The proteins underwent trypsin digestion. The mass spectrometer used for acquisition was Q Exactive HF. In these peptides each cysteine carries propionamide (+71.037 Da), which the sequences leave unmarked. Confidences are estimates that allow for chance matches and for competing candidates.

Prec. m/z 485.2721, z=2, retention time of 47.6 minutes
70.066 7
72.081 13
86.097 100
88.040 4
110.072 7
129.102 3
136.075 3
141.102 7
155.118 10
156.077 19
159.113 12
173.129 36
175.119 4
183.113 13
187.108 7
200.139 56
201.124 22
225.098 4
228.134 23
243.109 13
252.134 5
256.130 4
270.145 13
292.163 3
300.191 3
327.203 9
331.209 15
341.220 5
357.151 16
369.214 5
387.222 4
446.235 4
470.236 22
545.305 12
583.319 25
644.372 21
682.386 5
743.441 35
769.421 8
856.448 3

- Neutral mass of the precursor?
  Multiplying (m/z − 1.00728) by 2 gives a neutral mass of 968.530 Da.

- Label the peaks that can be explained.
  y1 +H at 156.077 | y2 +S at 243.109 | y3 +N at 357.151 | y4 +L at 470.236 | y5 +L at 583.319 | y5++ at 292.163 | y6 +V at 682.386 | y7 +S at 769.421 | y8 +S at 856.448 | b2 +LS at 201.124 | b4 +SV at 387.222 | y2-H2O at 225.098 | b2-H2O at 183.113 | b3-H2O at 270.145 | b4-H2O at 369.214 | a2 at 173.129 | int. SV-CO at 159.113 | int. SV at 187.108 | int. LN-CO at 200.139 | int. LN at 228.134 | int. SVL at 300.191 | int. LLN at 341.220 | V immonium at 72.081 | L/I immonium at 86.097 | H immonium at 110.072

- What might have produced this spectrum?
    LSSVLLNSH, very high